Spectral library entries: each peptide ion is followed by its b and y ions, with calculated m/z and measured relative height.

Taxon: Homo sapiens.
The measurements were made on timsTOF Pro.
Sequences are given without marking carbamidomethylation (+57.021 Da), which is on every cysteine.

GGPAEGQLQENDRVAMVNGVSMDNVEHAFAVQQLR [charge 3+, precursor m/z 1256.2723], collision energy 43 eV
283.140 50 b4
412.183 55 b5
469.204 38 b6
535.299 59 y9(2+)
861.494 45 y7
872.925 100 y15(2+)
932.531 58 y8

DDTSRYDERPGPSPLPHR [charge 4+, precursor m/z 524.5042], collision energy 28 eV
312.178 30 y2
409.231 100 y3
522.315 39 y4
619.367 9 y5
646.779 32 b11(2+)
679.352 26 y12(2+)
706.399 14 y6
738.821 30 b13(2+)
853.332 39 b7

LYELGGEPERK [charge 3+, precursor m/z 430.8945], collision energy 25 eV
265.158 69 y4(2+)
303.214 55 y2
386.701 63 y7(2+)
406.197 26 b3
432.257 45 y3
443.243 100 y8(2+)
507.764 51 y9(2+)
519.281 55 b4
529.309 57 y4
633.324 66 b6
658.352 67 y5
715.373 37 y6
772.395 81 y7
885.479 84 y8
1014.521 26 y9

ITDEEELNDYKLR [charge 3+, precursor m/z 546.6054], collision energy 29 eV
288.203 28 y2
330.166 80 b3
404.719 63 y6(2+)
416.298 72 y3
525.783 23 y8(2+)
579.361 100 y4
588.251 37 b5
590.304 72 y9(2+)
654.825 73 y10(2+)
694.388 56 y5
712.339 56 y11(2+)
717.294 87 b6
732.349 31 b12(2+)
762.862 78 y12(2+)
808.431 43 y6
921.515 49 y7
1050.558 33 y8
1179.600 44 y9

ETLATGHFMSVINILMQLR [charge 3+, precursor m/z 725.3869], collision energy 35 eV
547.302 36 y4
660.386 38 y5
773.470 12 y6
887.513 31 y7
1075.488 100 b10
1174.556 56 b11

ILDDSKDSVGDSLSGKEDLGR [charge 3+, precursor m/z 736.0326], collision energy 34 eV
345.224 55 y3
359.198 66 y6(2+)
387.709 66 y7(2+)
431.225 54 y8(2+)
457.229 35 b4
460.251 100 y4
544.261 76 b5
589.294 80 y5
616.786 60 b12(2+)
617.307 59 y12(2+)
710.357 69 y14(2+)
717.389 40 y6
767.871 78 y15(2+)
774.410 87 y7
809.402 55 b16(2+)
831.918 47 y16(2+)
861.442 45 y8
874.415 92 b8
875.434 42 y17(2+)
931.437 49 b18(2+)
973.484 35 b9
974.527 27 y9
990.461 42 y19(2+)
1047.003 31 y20(2+)
1061.559 33 y10
1233.607 38 y12
1489.702 27 b15

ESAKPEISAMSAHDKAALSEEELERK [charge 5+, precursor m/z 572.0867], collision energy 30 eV
288.119 53 b3
337.695 73 y5(2+)
432.257 56 y3
457.235 94 b9(2+)
510.254 52 y8(2+)
522.755 60 b10(2+)
545.341 33 y4
566.271 58 b11(2+)
642.309 57 b6
674.383 57 y5
759.394 75 y13(2+)
803.426 47 y6
827.923 100 y14(2+)
863.442 96 y15(2+)
972.478 8 y17(2+)
1019.500 56 y8
1131.535 38 b11

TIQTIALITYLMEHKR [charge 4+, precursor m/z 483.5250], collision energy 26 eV
343.198 95 b3
488.755 100 y7(2+)
539.279 47 y8(2+)
569.315 92 y4
595.821 53 y9(2+)
700.356 67 y5

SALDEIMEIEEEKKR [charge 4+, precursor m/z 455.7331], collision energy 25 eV
272.160 70 b3
345.201 67 y5(2+)
387.187 48 b4
409.722 53 y6(2+)
431.309 64 y3
466.264 65 y7(2+)
516.230 48 b5
530.785 88 y8(2+)
560.352 85 y4
596.306 100 y9(2+)
629.314 37 b6
689.394 61 y5
774.882 67 y12(2+)
818.437 81 y6
889.397 15 b8
931.521 31 y7
1060.563 22 y8